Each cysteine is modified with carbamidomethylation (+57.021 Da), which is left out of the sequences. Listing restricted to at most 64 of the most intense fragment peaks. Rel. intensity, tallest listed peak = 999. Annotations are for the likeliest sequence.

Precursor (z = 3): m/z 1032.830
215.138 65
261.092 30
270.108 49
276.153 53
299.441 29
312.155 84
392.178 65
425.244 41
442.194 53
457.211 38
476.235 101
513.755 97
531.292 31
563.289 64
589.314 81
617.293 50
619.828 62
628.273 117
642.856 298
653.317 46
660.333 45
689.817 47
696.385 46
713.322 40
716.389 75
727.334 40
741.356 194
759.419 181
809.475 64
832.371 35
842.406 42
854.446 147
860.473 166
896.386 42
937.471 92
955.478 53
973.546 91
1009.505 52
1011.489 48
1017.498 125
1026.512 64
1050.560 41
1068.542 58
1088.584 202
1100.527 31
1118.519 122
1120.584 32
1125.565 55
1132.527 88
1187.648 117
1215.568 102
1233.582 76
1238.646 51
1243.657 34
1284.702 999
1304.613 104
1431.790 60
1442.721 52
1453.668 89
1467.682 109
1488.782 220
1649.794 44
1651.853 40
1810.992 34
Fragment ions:
531.292,y4
660.333,y5 +E
1017.498,y8 +EEV
1118.519,y9 +T
1304.613,y10 +W
1467.682,y11 +Y
1026.512,b9
1125.565,b10 +V
1238.646,b11 +L
1100.527,y9-H2O
896.386,b8-NH3
Proposed peptide: QPSCALQQLVLYDIYWTEEVEDQLR [90%]
Share of listed intensity explained: 13% | Taxon: Cricetulus griseus | Order not fixed by the main ion series: Q1-L9, Y12-I14, E18-V20, D22-R25
Probably co-isolated: TIPGDTAWLLYDTYGFPVDLTGLIAEEK (3+), giving b2 215.138, y2 276.153, y4 476.235, b8 842.406, y8 860.473, y10 1088.584, y11 1187.648, y12 1284.702, y15 1651.853

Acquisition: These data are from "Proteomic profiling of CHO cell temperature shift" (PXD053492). The origin of the sample is Cricetulus griseus. Conditions of this sample: strain: CHO-K1 (monoclonal antibody producing); material: cells; medium: SFM-II; treatment: 37 °C (no shift). The digesting enzyme was trypsin. The instrument was Orbitrap Eclipse, and the fragmentation method was HCD.